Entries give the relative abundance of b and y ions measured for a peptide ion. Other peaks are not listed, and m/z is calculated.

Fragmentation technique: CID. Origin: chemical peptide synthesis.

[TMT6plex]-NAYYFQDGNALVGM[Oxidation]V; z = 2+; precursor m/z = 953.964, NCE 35
(322.143,25) y3
(344.213,6) b1
(415.250,7) b2
(421.212,19) y4
(534.296,15) y5
(578.314,24) b3
(605.333,9) y6
(719.376,3) y7
(741.377,56) b4
(776.397,9) y8
(888.445,34) b5
(891.424,22) y9
(1016.504,28) b6
(1019.483,19) y10
(1131.531,15) b7
(1166.551,29) y11
(1188.552,4) b8
(1302.595,16) b9
(1329.614,12) y12
(1373.632,32) b10
(1486.716,47) b11
(1492.678,1) y13
(1563.715,3) y14
(1585.785,100) b12
(1642.806,9) b13

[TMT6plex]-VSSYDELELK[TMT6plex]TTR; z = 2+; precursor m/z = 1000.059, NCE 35
(329.239,18) b1
(377.214,4) y3
(416.271,6) b2
(503.303,9) b3
(545.345,2) y7^2
(609.866,12) y8^2
(666.366,6) b4
(667.380,4) y9^2
(734.472,8) y4
(748.912,3) y10^2
(781.393,100) b5
(792.428,3) y11^2
(811.956,15) b10^2
(835.944,17) y12^2
(847.556,40) y5
(862.480,6) b11^2
(910.436,19) b6
(913.003,13) b12^2
(976.599,15) y6
(1023.520,12) b7
(1089.683,20) y7
(1152.562,34) b8
(1218.725,93) y8
(1265.646,6) b9
(1333.752,18) y9
(1496.816,11) y10
(1583.848,13) y11
(1622.904,8) b10
(1670.880,45) y12
(1723.952,2) b11
(1825.000,11) b12

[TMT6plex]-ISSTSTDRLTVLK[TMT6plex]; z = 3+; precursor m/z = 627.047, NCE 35
(188.642,1) y1^2
(343.254,11) b1
(376.276,22) y1
(430.286,4) b2
(479.834,100) y6^2
(489.360,27) y2
(517.318,4) b3
(537.348,4) y7^2
(539.291,33) b8^2
(587.871,7) y8^2
(588.428,16) y3
(595.833,7) b9^2
(646.356,3) b10^2
(681.911,6) y10^2
(689.476,19) y4
(695.891,7) b11^2
(705.398,6) b5
(725.427,5) y11^2
(752.433,16) b12^2
(768.943,33) y12^2
(802.560,18) y5
(806.446,3) b6
(921.473,33) b7
(958.661,1) y6

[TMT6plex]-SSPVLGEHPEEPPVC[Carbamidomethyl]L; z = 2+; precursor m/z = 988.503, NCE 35
(292.133,2) y2
(404.234,3) b2
(488.254,8) y4
(501.287,2) b3
(518.785,3) b8^2
(539.255,2) y9^2
(585.307,100) y5
(600.355,7) b4
(631.833,6) b10^2
(632.287,4) y11^2
(688.829,3) y12^2
(696.354,24) b11^2
(713.440,10) b5
(714.349,8) y6
(738.364,2) y13^2
(744.880,23) b12^2
(770.461,10) b6
(786.890,7) y14^2
(793.407,6) b13^2
(830.406,6) y15^2
(843.392,48) y7
(899.504,34) b7
(922.956,39) b15^2
(940.444,46) y8
(1036.562,67) b8
(1077.503,7) y9
(1133.615,4) b9
(1206.546,2) y10
(1262.658,14) b10
(1263.567,13) y11
(1376.651,4) y12
(1391.700,92) b11
(1488.753,3) b12
(1572.773,3) y14
(1659.805,1) y15
(1684.874,1) b14

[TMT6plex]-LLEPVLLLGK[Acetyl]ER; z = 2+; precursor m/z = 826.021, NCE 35
(343.254,20) b1
(456.338,23) b2
(474.267,1) y3
(531.289,7) y4
(585.381,58) b3
(644.373,7) y5
(682.434,2) b4
(757.457,7) y6
(781.502,9) b5
(870.541,7) y7
(894.586,11) b6
(969.609,2) y8
(1007.670,12) b7
(1066.662,100) y9
(1120.754,8) b8
(1177.776,7) b9
(1195.704,28) y10
(1308.789,29) y11
(1347.881,2) b10
(1476.924,5) b11

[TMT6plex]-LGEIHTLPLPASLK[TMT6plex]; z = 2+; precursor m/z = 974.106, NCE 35
(343.254,5) b1
(376.276,15) y1
(400.276,5) b2
(489.360,6) y2
(529.318,45) b3
(576.392,13) y3
(602.369,2) b9^2
(642.402,29) b4
(647.429,2) y4
(650.895,1) b10^2
(653.408,1) y10^2
(709.950,1) y11^2
(729.930,1) b12^2
(744.482,62) y5
(779.461,29) b5
(802.982,2) y13^2
(857.566,5) y6
(880.509,34) b6
(954.619,100) y7
(993.593,35) b7
(1067.703,32) y8
(1090.646,3) b8
(1168.750,26) y9
(1203.730,21) b9
(1305.809,26) y10
(1371.820,4) b11
(1418.893,10) y11
(1458.852,2) b12
(1571.936,4) b13
(1604.957,4) y13

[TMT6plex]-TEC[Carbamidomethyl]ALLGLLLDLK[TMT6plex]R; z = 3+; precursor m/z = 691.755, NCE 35
(266.692,3) y2^2
(323.234,100) y3^2
(331.218,9) b1
(380.748,8) y4^2
(437.290,6) y5^2
(460.260,24) b2
(493.832,12) y6^2
(532.377,5) y2
(550.374,7) y7^2
(578.884,21) y8^2
(620.291,22) b3
(635.426,15) y9^2
(645.461,26) y3
(727.487,14) y11^2
(760.488,21) y4
(804.412,49) b5
(807.502,54) y12^2
(872.024,22) y13^2
(873.572,21) y5
(917.496,21) b6
(950.073,58) b13^2
(974.518,46) b7
(986.656,15) y6
(1087.602,21) b8
(1099.740,4) y7
(1156.761,20) y8
(1200.686,10) b9
(1269.846,7) y9
(1313.770,3) b10
(1382.930,3) y10
(1428.797,34) b11
(1453.967,1) y11
(1541.881,2) b12
(1743.040,1) y13

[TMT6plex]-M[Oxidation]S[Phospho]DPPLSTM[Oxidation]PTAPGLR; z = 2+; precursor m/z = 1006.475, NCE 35
(377.206,2) b1
(442.277,7) y4
(480.253,2) y9^2
(513.314,3) y5
(544.204,3) b2
(580.311,1) y11^2
(659.231,57) b3
(711.415,12) y7
(818.376,3) y15^2
(858.450,4) y8
(959.498,8) y9
(966.421,23) b6
(1046.530,8) y10
(1256.667,2) y12
(1301.536,1) b9
(1353.719,100) y13
(1468.746,5) y14
(1570.673,2) b12
(1635.745,1) y15

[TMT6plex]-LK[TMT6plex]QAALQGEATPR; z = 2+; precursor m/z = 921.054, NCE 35
(272.172,2) y2
(315.664,1) y6^2
(343.254,2) b1
(373.219,1) y3
(444.257,12) y4
(471.754,1) y9^2
(542.368,5) b6^2
(606.397,8) b7^2
(630.321,7) y6
(634.908,6) b8^2
(699.429,26) b9^2
(700.512,15) b2
(734.948,25) b10^2
(749.931,18) y12^2
(758.379,7) y7
(785.472,18) b11^2
(828.571,14) b3
(833.998,6) b12^2
(871.463,11) y8
(899.608,100) b4
(942.500,12) y9
(970.645,14) b5
(1013.537,14) y10
(1083.729,13) b6
(1141.596,14) y11
(1211.788,12) b7
(1268.809,3) b8
(1397.852,20) b9
(1468.889,6) b10
(1498.854,10) y12
(1569.937,9) b11
(1666.989,4) b12

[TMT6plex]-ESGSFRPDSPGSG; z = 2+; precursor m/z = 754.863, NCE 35
(317.146,3) y4
(446.245,2) b2
(447.238,2) b6^2
(553.277,20) b8^2
(590.298,2) b4
(596.793,100) b9^2
(645.320,2) b10^2
(673.831,3) b11^2
(717.347,2) b12^2
(737.367,9) b5
(893.468,1) b6
(1063.480,3) y11
(1105.548,2) b8
(1192.580,3) b9

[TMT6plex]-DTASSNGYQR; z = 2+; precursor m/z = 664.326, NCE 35
(303.178,3) y2
(345.197,71) b1
(362.672,5) y6^2
(406.188,3) y7^2
(441.707,4) y8^2
(446.245,23) b2
(466.241,4) y3
(492.231,5) y9^2
(517.282,36) b3
(523.262,45) y4
(604.314,43) b4
(637.305,40) y5
(691.346,20) b5
(724.337,13) y6
(805.389,26) b6
(811.369,24) y7
(862.410,35) b7
(882.406,44) y8
(983.454,100) y9
(1025.474,30) b8
(1153.532,43) b9

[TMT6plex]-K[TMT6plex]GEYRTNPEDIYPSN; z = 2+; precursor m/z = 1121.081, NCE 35
(587.428,3) b1
(654.377,3) b7^2
(767.425,5) b9^2
(773.492,9) b3
(824.938,100) b10^2
(881.480,17) b11^2
(963.012,45) b12^2
(1011.538,2) b13^2
(1055.054,4) b14^2
(1092.657,1) b5
(1307.747,4) b7
(1468.670,2) y12
(1648.870,3) b10
(1761.954,1) b11

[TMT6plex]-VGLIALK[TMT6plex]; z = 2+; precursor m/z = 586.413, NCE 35
(329.239,42) b1
(376.276,53) y1
(386.260,30) b2
(489.360,47) y2
(499.344,91) b3
(560.397,92) y3
(612.428,60) b4
(673.481,68) y4
(683.465,48) b5
(786.565,16) y5
(796.549,32) b6
(843.586,100) y6